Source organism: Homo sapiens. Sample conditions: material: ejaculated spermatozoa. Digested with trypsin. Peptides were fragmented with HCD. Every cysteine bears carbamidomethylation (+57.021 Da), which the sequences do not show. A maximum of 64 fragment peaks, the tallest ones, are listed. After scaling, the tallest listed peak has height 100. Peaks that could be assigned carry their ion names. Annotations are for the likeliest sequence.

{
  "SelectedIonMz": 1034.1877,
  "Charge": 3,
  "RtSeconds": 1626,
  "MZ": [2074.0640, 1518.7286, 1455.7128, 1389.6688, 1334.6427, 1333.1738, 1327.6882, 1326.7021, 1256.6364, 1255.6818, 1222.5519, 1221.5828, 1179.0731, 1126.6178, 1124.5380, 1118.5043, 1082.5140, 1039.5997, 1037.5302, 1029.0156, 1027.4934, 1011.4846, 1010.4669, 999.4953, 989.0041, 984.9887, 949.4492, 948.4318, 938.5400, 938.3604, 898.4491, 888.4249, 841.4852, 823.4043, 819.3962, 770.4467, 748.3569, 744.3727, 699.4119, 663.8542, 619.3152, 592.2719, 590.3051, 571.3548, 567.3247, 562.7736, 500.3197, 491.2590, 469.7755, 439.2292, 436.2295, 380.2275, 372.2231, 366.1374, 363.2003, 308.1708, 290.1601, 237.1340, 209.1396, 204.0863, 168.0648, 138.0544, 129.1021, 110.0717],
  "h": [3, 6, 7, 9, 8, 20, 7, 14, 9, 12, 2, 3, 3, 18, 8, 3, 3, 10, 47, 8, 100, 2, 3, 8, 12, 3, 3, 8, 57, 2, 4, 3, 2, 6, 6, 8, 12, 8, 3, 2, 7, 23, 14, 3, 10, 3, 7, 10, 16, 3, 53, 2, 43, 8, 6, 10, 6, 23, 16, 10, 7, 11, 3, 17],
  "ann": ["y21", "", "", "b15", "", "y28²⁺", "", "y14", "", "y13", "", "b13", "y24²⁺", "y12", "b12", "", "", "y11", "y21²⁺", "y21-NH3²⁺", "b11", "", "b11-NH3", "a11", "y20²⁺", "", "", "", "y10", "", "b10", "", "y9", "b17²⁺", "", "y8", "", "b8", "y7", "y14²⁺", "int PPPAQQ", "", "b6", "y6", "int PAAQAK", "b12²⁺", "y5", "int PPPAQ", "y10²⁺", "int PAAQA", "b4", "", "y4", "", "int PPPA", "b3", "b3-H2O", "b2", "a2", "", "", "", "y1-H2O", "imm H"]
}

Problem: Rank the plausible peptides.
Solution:
* HVAQPGPGPGEPPPAQQEAESTPAAQAKPGAK (confidence 99%)